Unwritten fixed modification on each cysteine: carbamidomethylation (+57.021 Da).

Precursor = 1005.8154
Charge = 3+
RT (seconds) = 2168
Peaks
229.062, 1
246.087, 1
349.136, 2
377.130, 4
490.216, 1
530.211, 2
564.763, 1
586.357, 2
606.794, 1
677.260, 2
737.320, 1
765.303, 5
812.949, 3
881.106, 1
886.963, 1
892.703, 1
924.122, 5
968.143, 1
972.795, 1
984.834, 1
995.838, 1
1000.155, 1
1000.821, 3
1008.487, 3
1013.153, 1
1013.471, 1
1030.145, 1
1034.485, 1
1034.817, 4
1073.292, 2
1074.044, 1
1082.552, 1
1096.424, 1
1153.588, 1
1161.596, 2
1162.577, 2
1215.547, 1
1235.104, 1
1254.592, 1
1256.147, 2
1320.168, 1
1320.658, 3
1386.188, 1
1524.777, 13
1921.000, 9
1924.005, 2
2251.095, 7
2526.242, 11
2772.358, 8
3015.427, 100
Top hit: NMMLGM[+15.9949]ASQDPSLVGVRPNGQDDTPQLK - 90%
Mods: oxidation on M6; Chemical formula: C124H207N37O44S3; Monoisotopic mass: 3014.4260 Da; Error: -0.5 ppm; Cleavages seen: 11 of 27; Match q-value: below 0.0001; Protein's organism: Caulobacter vibrioides
Identified fragments: b2-NH3 (229.06) | b2 (246.09) | a3 (349.14) | b3 (377.13) | b4 (490.22) | b5-NH3 (530.21) | y5 (586.36) | y11(2+) (606.79) | b7 (765.30) | y26(3+) (924.12) | p-NH3(3+) (1000.16) | y20-NH3(2+) (1074.04) | y20(2+) (1082.55) | y22(2+) (1161.60) | b23(2+) (1215.55) | y23(2+) (1235.10) | y24-H2O(2+) (1254.59) | y25(2+) (1320.17) | y25(2+) iso1 (1320.66) | y14 (1524.78) | y18 (1921.00) | y21 (2251.10) | y24 (2526.24) | p (3015.43)

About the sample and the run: Derived from Caulobacter vibrioides NA1000. Conditions of this sample: strain: NA1000; material: whole cells. Proteins were digested with trypsin. The instrument in this experiment was timsTOF Pro.